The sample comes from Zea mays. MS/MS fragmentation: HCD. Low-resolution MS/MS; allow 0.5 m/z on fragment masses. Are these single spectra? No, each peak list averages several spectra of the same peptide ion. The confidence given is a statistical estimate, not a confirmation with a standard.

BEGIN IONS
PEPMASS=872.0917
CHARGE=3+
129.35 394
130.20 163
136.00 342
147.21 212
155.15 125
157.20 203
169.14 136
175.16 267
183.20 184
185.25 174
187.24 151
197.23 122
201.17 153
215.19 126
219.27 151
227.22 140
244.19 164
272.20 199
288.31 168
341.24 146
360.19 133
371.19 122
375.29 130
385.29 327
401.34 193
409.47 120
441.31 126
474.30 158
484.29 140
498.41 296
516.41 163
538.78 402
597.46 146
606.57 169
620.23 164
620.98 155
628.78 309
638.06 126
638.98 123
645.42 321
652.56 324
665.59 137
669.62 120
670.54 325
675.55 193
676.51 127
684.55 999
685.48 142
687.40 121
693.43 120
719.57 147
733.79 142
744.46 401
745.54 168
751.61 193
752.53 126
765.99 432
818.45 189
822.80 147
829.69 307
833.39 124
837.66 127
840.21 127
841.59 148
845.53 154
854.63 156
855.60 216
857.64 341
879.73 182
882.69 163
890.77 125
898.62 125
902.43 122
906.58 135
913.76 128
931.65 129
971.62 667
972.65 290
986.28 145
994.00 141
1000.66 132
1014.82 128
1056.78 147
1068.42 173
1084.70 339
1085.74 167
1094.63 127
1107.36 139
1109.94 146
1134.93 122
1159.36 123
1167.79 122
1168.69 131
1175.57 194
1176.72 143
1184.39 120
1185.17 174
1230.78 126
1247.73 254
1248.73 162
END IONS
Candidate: M[+15.9949]VYDRHEEYQYLNLVEDIIR
Probability: 99%
Lower-ranked matches: n/a
Molecular formula: C116H176N30O37S; Calculated mass: 2613.2533 Da; Source protein: Bifunctional dihydrofolate reductase-thymidylate synthase (DRTS, O81395); Residues: 231-250; Protein's organism: Zea mays; Stretches of unproven order: M1-R5, Y9-Q10
Peak identities:
ion	m/z
imm. Y	136.00
y1-H2O	157.20
y1	175.16
y2	288.31
b5^2	341.24
y3	401.34
b7^2	474.30
y4	516.41
b8^2	538.78
y5	645.42
b10^2	684.55
y6	744.46
y6 M+1	745.54
b11^2	765.99
b6	818.45
y7	857.64
b13^2	879.73
y8	971.62
y8 M+1	972.65
y9	1084.70
y9 M+1	1085.74
y10	1247.73
y10 M+1	1248.73